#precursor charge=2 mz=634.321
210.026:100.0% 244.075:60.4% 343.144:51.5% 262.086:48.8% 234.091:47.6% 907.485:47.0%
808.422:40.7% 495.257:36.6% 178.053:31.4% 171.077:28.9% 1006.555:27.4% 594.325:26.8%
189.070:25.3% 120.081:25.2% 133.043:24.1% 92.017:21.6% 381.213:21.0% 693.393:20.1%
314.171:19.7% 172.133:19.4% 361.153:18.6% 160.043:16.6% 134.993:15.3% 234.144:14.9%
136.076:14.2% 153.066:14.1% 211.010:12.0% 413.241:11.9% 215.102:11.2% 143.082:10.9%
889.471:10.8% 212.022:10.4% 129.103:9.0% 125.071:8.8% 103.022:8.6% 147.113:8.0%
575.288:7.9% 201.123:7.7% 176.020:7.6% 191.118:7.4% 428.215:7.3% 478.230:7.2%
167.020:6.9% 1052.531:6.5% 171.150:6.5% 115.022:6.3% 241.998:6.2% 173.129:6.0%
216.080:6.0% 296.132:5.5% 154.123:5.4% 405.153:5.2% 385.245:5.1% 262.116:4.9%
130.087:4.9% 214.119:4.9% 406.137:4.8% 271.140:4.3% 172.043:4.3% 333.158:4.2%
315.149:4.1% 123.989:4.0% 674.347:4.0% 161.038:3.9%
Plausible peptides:
1. C[Carbamidomethyl]LSVINLM[Oxidation]SSK: 90%
PTMs: carbamidomethylation on C1 and oxidation on M8
Calculated mass: 1266.6312 Da
Bond coverage: 4 of 10
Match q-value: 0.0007
Source protein: Cyclin-dependent kinase 5 activator 1 (CDK5R1, Q15078)
Location: 261-271
Interpreted peaks: y1-H2O (129.103); y1-NH3 (130.087); a1 (133.043); y1 (147.113); y2 (234.144); a3 (333.158); b3-H2O (343.144); b3 (361.153); y7 (808.422); y8-H2O (889.471); y8 (907.485)

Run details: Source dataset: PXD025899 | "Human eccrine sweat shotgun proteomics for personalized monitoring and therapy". Sample: Homo sapiens. Digestion: trypsin. Analysis was carried out on Q Exactive Plus. Note that fragments of known charge are reported as if singly charged.